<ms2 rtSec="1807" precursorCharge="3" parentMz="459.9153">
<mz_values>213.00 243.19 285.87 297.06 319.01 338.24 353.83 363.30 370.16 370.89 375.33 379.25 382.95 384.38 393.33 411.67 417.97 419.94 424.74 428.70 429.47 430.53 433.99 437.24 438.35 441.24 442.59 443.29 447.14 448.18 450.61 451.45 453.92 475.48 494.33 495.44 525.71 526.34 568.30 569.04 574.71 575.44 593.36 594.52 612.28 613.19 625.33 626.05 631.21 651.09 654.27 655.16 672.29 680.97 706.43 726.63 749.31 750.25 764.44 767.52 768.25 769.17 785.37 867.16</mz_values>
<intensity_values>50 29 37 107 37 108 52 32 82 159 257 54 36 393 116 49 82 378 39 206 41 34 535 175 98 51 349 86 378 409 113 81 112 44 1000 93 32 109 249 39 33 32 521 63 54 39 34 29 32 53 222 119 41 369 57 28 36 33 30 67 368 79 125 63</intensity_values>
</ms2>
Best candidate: QNWDKIVGVYR (confidence 0.99)
Elemental formula: C63H96N18O17 | Precursor mass error: +2.9 ppm | Explained intensity: 46% | Bond coverage: 9 of 10 | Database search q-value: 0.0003 | Protein: 30S ribosomal protein S1 (Amuc_0247, B2UME1) | Measured neutral mass: 1376.724 Da | Order not shown by the fragments: Y10-R11
Fragment assignments: 494.33 (y4), 593.36 (y5), 384.38 (b6-H2O 2+), 442.59 (b7 2+), 568.30 (y9 2+), 654.27 (b5-H2O), 437.24 (y3), 785.37 (b6), 655.16 (b5-H2O iso1), 393.33 (b6 2+), 453.92 (p-H2O 3+), 338.24 (y2), 297.06 (y5 2+), 495.44 (y4 iso1), 417.97 (y7 2+), 594.52 (y5 iso1), 706.43 (y6), 353.83 (y6 2+), 475.48 (y8 2+), 672.29 (b5), 625.33 (y10 2+), 243.19 (b2)

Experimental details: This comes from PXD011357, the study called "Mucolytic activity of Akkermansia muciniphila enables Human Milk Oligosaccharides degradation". Organism(s): Akkermansia muciniphila ATCC BAA-835. Sample conditions: strain: Muc T (ATCC BAA-835); material: cells; genotype: wild type; medium: basal medium with 0.5% purified mucin; time: 15 h. Proteins were subjected to digestion with trypsin. The measurements used LTQ Orbitrap as the mass spectrometer and CID for fragmentation. Fragments were measured at unit resolution, so match them within 0.5 m/z.